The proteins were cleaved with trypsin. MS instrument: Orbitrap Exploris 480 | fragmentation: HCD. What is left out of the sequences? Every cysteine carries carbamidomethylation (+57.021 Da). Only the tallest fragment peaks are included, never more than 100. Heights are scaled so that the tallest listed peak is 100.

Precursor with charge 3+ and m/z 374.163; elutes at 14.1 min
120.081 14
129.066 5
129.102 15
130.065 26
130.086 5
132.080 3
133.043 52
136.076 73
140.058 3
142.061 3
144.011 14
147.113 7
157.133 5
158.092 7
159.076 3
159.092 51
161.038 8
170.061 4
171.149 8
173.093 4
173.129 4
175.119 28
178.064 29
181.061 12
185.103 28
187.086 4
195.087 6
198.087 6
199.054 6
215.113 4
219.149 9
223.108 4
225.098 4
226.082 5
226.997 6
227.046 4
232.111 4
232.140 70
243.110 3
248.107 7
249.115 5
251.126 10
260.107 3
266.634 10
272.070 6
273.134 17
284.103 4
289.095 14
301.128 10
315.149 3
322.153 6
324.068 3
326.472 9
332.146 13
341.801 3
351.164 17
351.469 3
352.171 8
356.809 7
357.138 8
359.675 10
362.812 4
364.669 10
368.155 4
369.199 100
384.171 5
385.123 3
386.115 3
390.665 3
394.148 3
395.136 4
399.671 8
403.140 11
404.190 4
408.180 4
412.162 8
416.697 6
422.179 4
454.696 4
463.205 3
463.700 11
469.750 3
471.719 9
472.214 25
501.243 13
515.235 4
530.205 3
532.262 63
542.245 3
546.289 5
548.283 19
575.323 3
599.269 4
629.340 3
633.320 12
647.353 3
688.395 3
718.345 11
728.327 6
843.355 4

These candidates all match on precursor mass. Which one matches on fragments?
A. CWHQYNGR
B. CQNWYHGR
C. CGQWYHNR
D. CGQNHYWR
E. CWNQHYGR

CQNWYHGR, listed as B.

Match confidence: secure, 99%
Ions assigned:
| m/z | ion |
|---|---|
| 175.12 | y1 |
| 232.14 | y2 |
| 369.20 | y3 |
| 185.10 | y3++ |
| 532.26 | y4 |
| 266.63 | y4++ |
| 718.35 | y5 |
| 359.68 | y5++ |
| 416.70 | y6++ |
| 289.10 | b2 |
| 403.14 | b3 |
| 158.09 | y1-NH3 |
| 215.11 | y2-NH3 |
| 352.17 | y3-NH3 |
| 515.24 | y4-NH3 |
| 351.16 | y5-NH3++ |
| 408.18 | y6-NH3++ |
| 472.21 | y7-NH3++ |
| 272.07 | b2-NH3 |
| 386.12 | b3-NH3 |
| 133.04 | a1 |
| 368.16 | precursor-H2O+++ |
| 195.09 | internal HG |
| 243.11 | internal QN |
| 273.13 | internal NW-CO |
| 301.13 | internal NW |
| 136.08 | immonium Y |
| 159.09 | immonium W |